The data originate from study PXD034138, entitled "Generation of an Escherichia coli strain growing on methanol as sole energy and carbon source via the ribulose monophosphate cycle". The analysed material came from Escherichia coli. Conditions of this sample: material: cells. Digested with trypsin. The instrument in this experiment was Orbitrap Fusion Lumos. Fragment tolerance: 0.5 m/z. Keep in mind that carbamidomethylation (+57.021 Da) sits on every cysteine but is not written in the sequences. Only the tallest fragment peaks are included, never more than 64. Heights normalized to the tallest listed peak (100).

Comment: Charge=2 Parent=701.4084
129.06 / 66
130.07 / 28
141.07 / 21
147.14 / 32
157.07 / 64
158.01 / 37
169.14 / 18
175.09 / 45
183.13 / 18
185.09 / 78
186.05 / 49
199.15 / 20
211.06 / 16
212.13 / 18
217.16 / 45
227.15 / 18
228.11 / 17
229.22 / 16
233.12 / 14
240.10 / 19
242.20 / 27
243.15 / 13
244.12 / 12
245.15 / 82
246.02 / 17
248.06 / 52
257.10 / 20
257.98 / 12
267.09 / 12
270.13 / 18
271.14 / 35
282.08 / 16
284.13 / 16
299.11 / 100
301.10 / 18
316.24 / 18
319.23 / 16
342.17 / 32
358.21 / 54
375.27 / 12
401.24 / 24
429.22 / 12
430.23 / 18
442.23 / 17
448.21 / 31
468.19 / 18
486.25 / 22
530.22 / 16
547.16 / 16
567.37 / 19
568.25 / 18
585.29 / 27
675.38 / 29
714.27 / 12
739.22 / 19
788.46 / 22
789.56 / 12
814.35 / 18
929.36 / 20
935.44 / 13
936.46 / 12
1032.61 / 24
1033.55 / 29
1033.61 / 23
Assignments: 147.14 is y1, 248.06 is y2, 319.23 is y3, 448.21 is y4, 547.16 is y5, 675.38 is y6, 788.46 is y7, 935.44 is y8, 1032.61 is y9, 185.09 is b2, 299.11 is b3, 129.06 is y1-H2O, 430.23 is y4-H2O, 530.22 is y5-NH3, 282.08 is b3-NH3, 157.07 is a2, 271.14 is a3, 342.17 is a4, 789.56 is y7 isotope
Possible identities:
#1 LANAPFIKVEATK (99%)
Modifications: none; Chemical formula: C65H108N16O18; Error: -0.4 ppm; Explained intensity: 40%; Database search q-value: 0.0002; Protein: ATP-dependent protease ATPase subunit HslU (hslU, P0A6H6); Location: 73-85; Precursor neutral mass: 1400.802 Da